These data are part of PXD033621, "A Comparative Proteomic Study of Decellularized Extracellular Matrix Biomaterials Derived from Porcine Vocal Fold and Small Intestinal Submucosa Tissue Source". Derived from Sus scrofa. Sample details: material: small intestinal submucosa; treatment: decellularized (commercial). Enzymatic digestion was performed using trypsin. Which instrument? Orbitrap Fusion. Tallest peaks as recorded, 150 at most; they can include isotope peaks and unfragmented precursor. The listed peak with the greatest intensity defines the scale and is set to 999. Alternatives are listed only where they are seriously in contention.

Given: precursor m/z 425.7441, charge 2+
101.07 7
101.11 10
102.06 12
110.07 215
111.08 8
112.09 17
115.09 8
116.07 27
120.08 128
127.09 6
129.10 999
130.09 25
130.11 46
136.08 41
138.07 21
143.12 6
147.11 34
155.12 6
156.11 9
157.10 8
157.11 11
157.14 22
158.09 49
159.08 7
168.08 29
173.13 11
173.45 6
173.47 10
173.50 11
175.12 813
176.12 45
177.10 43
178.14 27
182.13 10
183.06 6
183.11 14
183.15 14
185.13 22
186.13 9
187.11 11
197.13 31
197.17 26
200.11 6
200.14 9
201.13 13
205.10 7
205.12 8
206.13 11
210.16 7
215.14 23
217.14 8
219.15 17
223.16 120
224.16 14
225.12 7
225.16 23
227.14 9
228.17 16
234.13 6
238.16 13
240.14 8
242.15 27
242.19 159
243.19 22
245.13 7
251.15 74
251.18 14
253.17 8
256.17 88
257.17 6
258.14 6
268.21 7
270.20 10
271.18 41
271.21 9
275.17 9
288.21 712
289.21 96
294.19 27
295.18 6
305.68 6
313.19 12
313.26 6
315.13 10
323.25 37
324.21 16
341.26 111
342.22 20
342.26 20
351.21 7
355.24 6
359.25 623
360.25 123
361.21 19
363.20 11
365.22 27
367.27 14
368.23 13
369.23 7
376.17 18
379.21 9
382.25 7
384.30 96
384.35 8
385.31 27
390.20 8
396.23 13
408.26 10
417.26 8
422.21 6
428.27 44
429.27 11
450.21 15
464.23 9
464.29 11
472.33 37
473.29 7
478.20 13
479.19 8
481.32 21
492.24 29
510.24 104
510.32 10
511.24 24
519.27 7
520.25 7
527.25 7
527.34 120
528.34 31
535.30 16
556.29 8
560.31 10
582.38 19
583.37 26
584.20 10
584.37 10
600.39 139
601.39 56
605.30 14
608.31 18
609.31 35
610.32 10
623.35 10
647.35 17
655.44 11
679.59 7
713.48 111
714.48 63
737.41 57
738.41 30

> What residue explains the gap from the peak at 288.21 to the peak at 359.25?
A gap of 71.04 fits alanine (A), residue mass 71.04.

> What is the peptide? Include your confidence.
LKVC(+47.98)ALR 90%

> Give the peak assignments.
[(175.12, "y1"), (288.21, "y2"), (359.25, "y3"), (510.24, "y4"), (609.31, "y5"), (737.41, "y6"), (242.19, "b2"), (341.26, "b3"), (157.11, "y1-H2O"), (158.09, "y1-NH3"), (270.20, "y2-H2O"), (271.18, "y2-NH3"), (342.22, "y3-NH3"), (225.16, "b2-NH3"), (323.25, "b3-H2O"), (313.26, "a3"), (157.14, "int(AL-CO)"), (185.13, "int(AL)"), (228.17, "int(KV)"), (450.21, "int(KVC(+47.98)A)"), (101.11, "K immonium"), (112.09, "R-NH3 immonium"), (176.12, "y1 isotope"), (243.19, "b2 isotope"), (289.21, "y2 isotope"), (342.26, "b3 isotope"), (360.25, "y3 isotope"), (511.24, "y4 isotope"), (610.32, "y5 isotope"), (738.41, "y6 isotope")]

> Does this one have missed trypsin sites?
Cleavage was missed after K2, for a total of 1.